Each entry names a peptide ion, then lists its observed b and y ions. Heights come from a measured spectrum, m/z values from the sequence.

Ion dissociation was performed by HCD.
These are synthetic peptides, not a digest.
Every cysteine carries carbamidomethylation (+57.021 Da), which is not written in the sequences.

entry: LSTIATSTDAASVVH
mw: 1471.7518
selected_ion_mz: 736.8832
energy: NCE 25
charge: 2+
peaks:
- mz: 156.077
  intensity: 250
  label: "y1"
- mz: 201.123
  intensity: 100
  label: "b2"
- mz: 255.145
  intensity: 180
  label: "y2"
- mz: 302.171
  intensity: 380
  label: "b3"
- mz: 354.214
  intensity: 90
  label: "y3"
- mz: 415.255
  intensity: 240
  label: "b4"
- mz: 441.246
  intensity: 220
  label: "y4"
- mz: 486.292
  intensity: 230
  label: "b5"
- mz: 494.241
  intensity: 20
  label: "y10 2+"
- mz: 512.283
  intensity: 140
  label: "y5"
- mz: 529.759
  intensity: 40
  label: "y11 2+"
- mz: 583.320
  intensity: 160
  label: "y6"
- mz: 586.301
  intensity: 70
  label: "y12 2+"
- mz: 587.340
  intensity: 80
  label: "b6"
- mz: 636.825
  intensity: 130
  label: "y13 2+"
- mz: 674.372
  intensity: 20
  label: "b7"
- mz: 680.341
  intensity: 30
  label: "y14 2+"
- mz: 698.347
  intensity: 230
  label: "y7"
- mz: 799.394
  intensity: 340
  label: "y8"
- mz: 886.427
  intensity: 569
  label: "y9"
- mz: 890.447
  intensity: 20
  label: "b9"
- mz: 961.484
  intensity: 10
  label: "b10"
- mz: 987.474
  intensity: 939
  label: "y10"
- mz: 1032.521
  intensity: 10
  label: "b11"
- mz: 1058.511
  intensity: 999
  label: "y11"
- mz: 1171.595
  intensity: 140
  label: "y12"
- mz: 1272.643
  intensity: 40
  label: "y13"
- mz: 1359.675
  intensity: 20
  label: "y14"

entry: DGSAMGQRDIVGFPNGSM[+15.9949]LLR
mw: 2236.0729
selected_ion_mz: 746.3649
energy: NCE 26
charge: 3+
peaks:
- mz: 173.056
  intensity: 30
  label: "b2"
- mz: 175.119
  intensity: 70
  label: "y1"
- mz: 260.088
  intensity: 60
  label: "b3"
- mz: 288.203
  intensity: 30
  label: "y2"
- mz: 331.125
  intensity: 50
  label: "b4"
- mz: 452.239
  intensity: 999
  label: "y8 2+"
- mz: 459.690
  intensity: 70
  label: "b9 2+"
- mz: 462.165
  intensity: 20
  label: "b5"
- mz: 516.232
  intensity: 70
  label: "b10 2+"
- mz: 525.774
  intensity: 150
  label: "y9 2+"
- mz: 548.323
  intensity: 20
  label: "y4"
- mz: 554.284
  intensity: 20
  label: "y10 2+"
- mz: 565.767
  intensity: 20
  label: "b11 2+"
- mz: 594.277
  intensity: 100
  label: "b12 2+"
- mz: 667.812
  intensity: 30
  label: "b13 2+"
- mz: 692.376
  intensity: 130
  label: "y6"
- mz: 803.346
  intensity: 20
  label: "b8"
- mz: 806.419
  intensity: 130
  label: "y7"
- mz: 859.954
  intensity: 40
  label: "y15 2+"
- mz: 888.465
  intensity: 220
  label: "y16 2+"
- mz: 903.472
  intensity: 999
  label: "y8"
- mz: 918.373
  intensity: 100
  label: "b9"
- mz: 953.985
  intensity: 140
  label: "y17 2+"
- mz: 989.503
  intensity: 40
  label: "y18 2+"
- mz: 1031.458
  intensity: 160
  label: "b10"
- mz: 1050.540
  intensity: 60
  label: "y9"
- mz: 1107.562
  intensity: 190
  label: "y10"
- mz: 1130.526
  intensity: 150
  label: "b11"
- mz: 1187.547
  intensity: 360
  label: "b12"
- mz: 1206.630
  intensity: 40
  label: "y11"
- mz: 1334.616
  intensity: 350
  label: "b13"

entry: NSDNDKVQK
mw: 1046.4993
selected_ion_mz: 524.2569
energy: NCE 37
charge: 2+
peaks:
- mz: 147.113
  intensity: 999
  label: "y1"
- mz: 202.082
  intensity: 729
  label: "b2"
- mz: 275.171
  intensity: 509
  label: "y2"
- mz: 317.109
  intensity: 160
  label: "b3"
- mz: 366.206
  intensity: 230
  label: "y6 2+"
- mz: 374.240
  intensity: 599
  label: "y3"
- mz: 423.719
  intensity: 240
  label: "y7 2+"
- mz: 431.152
  intensity: 60
  label: "b4"
- mz: 467.235
  intensity: 769
  label: "y8 2+"
- mz: 502.335
  intensity: 450
  label: "y4"
- mz: 546.179
  intensity: 150
  label: "b5"
- mz: 617.362
  intensity: 340
  label: "y5"
- mz: 674.274
  intensity: 60
  label: "b6"
- mz: 731.405
  intensity: 539
  label: "y6"
- mz: 773.342
  intensity: 190
  label: "b7"
- mz: 846.432
  intensity: 649
  label: "y7"
- mz: 901.401
  intensity: 70
  label: "b8"
- mz: 933.464
  intensity: 350
  label: "y8"

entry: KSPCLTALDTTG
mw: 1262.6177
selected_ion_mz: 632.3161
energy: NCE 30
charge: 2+
peaks:
- mz: 177.087
  intensity: 999
  label: "y2"
- mz: 216.134
  intensity: 190
  label: "b2"
- mz: 278.135
  intensity: 190
  label: "y3"
- mz: 379.697
  intensity: 60
  label: "b7 2+"
- mz: 393.162
  intensity: 30
  label: "y4"
- mz: 436.239
  intensity: 50
  label: "b8 2+"
- mz: 473.218
  intensity: 120
  label: "b4"
- mz: 493.752
  intensity: 70
  label: "b9 2+"
- mz: 544.276
  intensity: 210
  label: "b10 2+"
- mz: 577.283
  intensity: 90
  label: "y6"
- mz: 586.302
  intensity: 370
  label: "b5"
- mz: 678.330
  intensity: 50
  label: "y7"
- mz: 687.349
  intensity: 190
  label: "b6"
- mz: 758.387
  intensity: 559
  label: "b7"
- mz: 871.471
  intensity: 500
  label: "b8"
- mz: 986.498
  intensity: 799
  label: "b9"
- mz: 1048.498
  intensity: 40
  label: "y10"
- mz: 1087.545
  intensity: 320
  label: "b10"

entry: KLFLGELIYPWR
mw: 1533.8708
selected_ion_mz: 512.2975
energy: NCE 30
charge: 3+
peaks:
- mz: 175.119
  intensity: 120
  label: "y1"
- mz: 229.629
  intensity: 190
  label: "y3 2+"
- mz: 311.161
  intensity: 120
  label: "y4 2+"
- mz: 361.198
  intensity: 80
  label: "y2"
- mz: 389.255
  intensity: 30
  label: "b3"
- mz: 458.251
  intensity: 999
  label: "y3"
- mz: 502.339
  intensity: 40
  label: "b4"
- mz: 559.360
  intensity: 40
  label: "b5"
- mz: 621.314
  intensity: 909
  label: "y4"
- mz: 688.403
  intensity: 390
  label: "b6"
- mz: 734.398
  intensity: 260
  label: "y5"
- mz: 801.487
  intensity: 659
  label: "b7"
- mz: 847.482
  intensity: 40
  label: "y6"
- mz: 914.571
  intensity: 300
  label: "b8"
- mz: 1077.634
  intensity: 10
  label: "b9"

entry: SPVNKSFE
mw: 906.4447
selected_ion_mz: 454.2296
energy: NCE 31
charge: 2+
peaks:
- mz: 148.060
  intensity: 350
  label: "y1"
- mz: 185.092
  intensity: 440
  label: "b2"
- mz: 284.160
  intensity: 80
  label: "b3"
- mz: 295.129
  intensity: 140
  label: "y2"
- mz: 382.161
  intensity: 30
  label: "y3"
- mz: 398.203
  intensity: 40
  label: "b4"
- mz: 410.714
  intensity: 999
  label: "y7 2+"
- mz: 510.256
  intensity: 240
  label: "y4"
- mz: 526.298
  intensity: 100
  label: "b5"
- mz: 613.330
  intensity: 110
  label: "b6"
- mz: 624.299
  intensity: 699
  label: "y5"
- mz: 723.367
  intensity: 559
  label: "y6"
- mz: 760.399
  intensity: 30
  label: "b7"
- mz: 820.420
  intensity: 70
  label: "y7"

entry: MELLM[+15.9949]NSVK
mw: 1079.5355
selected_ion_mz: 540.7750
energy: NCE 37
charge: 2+
peaks:
- mz: 147.113
  intensity: 170
  label: "y1"
- mz: 246.181
  intensity: 60
  label: "y2"
- mz: 261.090
  intensity: 999
  label: "b2"
- mz: 333.213
  intensity: 140
  label: "y3"
- mz: 354.191
  intensity: 40
  label: "y6 2+"
- mz: 374.174
  intensity: 150
  label: "b3"
- mz: 410.733
  intensity: 20
  label: "y7 2+"
- mz: 447.256
  intensity: 240
  label: "y4"
- mz: 487.258
  intensity: 10
  label: "b4"
- mz: 594.292
  intensity: 420
  label: "y5"
- mz: 634.294
  intensity: 10
  label: "b5"
- mz: 707.376
  intensity: 380
  label: "y6"
- mz: 820.460
  intensity: 410
  label: "y7"
- mz: 949.502
  intensity: 150
  label: "y8"